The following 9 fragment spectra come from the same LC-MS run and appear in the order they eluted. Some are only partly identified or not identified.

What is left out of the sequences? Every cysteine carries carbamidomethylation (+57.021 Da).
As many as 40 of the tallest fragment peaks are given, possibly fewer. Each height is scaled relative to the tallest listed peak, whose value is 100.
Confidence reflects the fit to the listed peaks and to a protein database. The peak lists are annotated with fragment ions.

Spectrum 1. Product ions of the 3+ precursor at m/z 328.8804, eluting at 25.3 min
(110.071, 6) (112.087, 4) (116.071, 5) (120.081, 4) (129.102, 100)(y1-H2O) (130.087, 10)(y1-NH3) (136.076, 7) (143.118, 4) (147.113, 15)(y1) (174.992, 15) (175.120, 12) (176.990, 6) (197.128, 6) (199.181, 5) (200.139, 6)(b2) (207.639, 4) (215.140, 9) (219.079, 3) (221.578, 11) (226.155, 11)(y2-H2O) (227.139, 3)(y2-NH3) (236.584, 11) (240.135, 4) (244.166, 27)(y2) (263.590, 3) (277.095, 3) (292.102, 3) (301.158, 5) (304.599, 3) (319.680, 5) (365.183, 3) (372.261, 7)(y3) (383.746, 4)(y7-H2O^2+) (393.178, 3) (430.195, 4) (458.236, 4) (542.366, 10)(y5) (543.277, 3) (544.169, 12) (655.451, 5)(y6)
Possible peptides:
  AKELGLKPK picked at isotope +1 - 0.99

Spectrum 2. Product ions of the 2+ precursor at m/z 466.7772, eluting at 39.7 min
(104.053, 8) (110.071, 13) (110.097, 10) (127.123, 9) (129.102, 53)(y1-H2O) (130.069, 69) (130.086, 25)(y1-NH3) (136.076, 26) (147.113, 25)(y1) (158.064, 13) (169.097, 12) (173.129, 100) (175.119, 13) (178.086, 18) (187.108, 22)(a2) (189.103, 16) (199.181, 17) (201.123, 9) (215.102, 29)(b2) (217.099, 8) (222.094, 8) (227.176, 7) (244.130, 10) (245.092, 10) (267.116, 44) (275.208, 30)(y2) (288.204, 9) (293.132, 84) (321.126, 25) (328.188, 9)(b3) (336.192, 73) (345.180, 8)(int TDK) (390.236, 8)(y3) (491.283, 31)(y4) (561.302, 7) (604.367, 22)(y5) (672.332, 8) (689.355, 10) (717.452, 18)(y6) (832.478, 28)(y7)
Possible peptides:
  VDLITDKK picked at isotope +1 - 0.99

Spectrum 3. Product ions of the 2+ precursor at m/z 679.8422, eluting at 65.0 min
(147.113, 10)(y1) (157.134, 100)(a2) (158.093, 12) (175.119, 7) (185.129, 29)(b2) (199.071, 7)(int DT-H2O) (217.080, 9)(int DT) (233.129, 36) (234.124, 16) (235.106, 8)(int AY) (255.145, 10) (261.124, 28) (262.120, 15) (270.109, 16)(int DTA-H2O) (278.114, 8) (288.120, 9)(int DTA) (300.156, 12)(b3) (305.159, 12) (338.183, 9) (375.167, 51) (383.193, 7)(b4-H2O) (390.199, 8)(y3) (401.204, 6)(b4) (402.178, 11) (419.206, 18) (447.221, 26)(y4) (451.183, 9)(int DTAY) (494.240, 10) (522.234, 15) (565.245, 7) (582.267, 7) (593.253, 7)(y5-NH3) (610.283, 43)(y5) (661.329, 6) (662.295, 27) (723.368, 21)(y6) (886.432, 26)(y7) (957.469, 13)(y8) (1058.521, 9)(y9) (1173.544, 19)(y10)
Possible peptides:
  AIDTAYIYGNEK picked at isotope +1 - 0.90

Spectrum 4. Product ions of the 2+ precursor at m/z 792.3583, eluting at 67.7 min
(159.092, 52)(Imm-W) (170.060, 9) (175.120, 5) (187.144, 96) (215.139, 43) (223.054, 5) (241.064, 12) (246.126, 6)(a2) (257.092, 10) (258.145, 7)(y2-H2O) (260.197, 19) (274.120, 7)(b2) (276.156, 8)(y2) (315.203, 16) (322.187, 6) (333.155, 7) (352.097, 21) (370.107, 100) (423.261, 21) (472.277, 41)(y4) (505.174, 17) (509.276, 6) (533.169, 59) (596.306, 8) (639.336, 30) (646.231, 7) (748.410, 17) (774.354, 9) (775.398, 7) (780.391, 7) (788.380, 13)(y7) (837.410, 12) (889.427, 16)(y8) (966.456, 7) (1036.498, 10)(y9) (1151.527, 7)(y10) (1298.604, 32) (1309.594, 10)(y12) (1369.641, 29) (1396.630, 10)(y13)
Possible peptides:
  WSGTDFTSNDPVEK picked at isotope +1 - 0.99

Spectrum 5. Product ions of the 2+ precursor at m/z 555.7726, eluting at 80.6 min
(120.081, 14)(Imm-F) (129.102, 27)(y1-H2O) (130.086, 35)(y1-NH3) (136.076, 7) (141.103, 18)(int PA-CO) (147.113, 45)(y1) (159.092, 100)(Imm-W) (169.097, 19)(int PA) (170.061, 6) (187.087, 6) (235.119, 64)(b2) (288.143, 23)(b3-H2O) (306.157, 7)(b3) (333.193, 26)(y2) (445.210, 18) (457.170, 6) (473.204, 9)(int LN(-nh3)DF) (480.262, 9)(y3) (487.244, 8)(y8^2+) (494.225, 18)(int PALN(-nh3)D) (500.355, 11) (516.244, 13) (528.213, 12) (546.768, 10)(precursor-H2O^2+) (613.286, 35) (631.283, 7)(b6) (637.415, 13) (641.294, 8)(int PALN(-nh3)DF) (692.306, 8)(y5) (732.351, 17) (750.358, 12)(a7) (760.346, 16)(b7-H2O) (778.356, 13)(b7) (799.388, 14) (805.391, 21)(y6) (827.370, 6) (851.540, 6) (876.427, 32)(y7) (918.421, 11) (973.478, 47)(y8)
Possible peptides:
  HPALN(-nh3)DFWK - 0.70
  none of these - 0.30

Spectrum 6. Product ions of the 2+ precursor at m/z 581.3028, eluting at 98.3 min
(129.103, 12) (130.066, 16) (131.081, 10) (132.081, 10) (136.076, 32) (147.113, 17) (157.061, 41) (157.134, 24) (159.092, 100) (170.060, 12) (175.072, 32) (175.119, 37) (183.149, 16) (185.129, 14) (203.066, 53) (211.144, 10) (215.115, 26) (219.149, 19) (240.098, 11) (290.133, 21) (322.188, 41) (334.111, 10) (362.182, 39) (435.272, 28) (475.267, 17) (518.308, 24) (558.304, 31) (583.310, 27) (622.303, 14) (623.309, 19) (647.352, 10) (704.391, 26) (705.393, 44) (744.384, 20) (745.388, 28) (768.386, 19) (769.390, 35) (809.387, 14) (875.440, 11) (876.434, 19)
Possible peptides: unknown

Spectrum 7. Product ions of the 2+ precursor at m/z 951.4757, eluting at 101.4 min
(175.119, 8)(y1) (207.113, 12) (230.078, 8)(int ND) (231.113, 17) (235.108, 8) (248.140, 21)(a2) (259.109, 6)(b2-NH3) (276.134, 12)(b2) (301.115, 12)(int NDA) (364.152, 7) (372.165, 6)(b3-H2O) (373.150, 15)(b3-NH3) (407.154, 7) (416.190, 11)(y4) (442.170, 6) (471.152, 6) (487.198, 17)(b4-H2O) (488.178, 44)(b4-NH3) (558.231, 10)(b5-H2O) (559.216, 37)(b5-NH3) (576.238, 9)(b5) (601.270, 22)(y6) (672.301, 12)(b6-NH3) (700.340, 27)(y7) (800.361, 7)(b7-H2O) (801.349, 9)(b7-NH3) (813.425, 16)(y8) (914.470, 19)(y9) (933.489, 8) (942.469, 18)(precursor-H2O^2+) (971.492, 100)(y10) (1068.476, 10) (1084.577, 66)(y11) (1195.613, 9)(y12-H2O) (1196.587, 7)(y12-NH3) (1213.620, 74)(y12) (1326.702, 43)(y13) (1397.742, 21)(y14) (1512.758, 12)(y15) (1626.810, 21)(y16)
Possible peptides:
  QFNDALELGTIVNASGD(-h2o)R - 0.50
  QFNDALELGTIVNAS(-h2o)GDR - 0.35

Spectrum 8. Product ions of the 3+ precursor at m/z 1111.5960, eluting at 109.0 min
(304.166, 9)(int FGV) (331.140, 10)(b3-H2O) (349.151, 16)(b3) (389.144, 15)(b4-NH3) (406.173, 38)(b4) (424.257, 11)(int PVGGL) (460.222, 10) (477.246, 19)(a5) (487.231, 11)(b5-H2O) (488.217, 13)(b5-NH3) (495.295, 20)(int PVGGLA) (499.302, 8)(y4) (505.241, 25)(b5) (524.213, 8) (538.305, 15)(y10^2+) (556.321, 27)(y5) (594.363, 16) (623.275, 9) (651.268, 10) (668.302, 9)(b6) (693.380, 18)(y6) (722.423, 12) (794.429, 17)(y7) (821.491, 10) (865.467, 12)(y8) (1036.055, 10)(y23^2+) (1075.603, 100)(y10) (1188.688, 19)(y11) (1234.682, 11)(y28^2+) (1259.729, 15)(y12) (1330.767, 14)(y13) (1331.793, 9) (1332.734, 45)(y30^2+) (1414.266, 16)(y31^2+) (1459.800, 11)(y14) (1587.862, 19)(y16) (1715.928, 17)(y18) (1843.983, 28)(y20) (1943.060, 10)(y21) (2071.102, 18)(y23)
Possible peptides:
  NSFGVYPVGGLAVGAVGAGAGAEAALPLATHGPVQR picked at isotope +1 - 0.99

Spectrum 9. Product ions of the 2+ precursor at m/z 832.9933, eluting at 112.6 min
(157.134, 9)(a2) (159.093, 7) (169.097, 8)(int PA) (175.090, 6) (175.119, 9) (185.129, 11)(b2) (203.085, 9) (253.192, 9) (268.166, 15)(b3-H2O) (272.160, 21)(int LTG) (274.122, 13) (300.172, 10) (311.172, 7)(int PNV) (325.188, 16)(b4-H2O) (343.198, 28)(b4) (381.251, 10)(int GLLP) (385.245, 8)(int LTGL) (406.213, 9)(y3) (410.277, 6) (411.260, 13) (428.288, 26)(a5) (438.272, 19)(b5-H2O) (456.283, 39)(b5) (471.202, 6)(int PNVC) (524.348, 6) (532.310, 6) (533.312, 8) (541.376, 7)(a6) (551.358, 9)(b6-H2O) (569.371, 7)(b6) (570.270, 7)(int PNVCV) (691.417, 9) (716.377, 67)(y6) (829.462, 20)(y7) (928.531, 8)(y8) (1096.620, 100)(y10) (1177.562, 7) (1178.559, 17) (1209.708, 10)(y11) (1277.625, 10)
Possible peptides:
  ALTGLLPAVLPNVCVK - 0.99
Termini: one end was not made by the enzyme

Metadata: Organism(s): Bombyx mori. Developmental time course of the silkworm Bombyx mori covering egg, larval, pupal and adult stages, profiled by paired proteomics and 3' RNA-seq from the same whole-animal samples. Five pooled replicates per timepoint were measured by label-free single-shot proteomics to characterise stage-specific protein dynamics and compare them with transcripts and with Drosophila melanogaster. Conditions of this sample: material: whole animal; time: egg, freshly laid (white); stage: egg. Digest: trypsin. Precursors were fragmented using HCD; instrument: Orbitrap Exploris 480.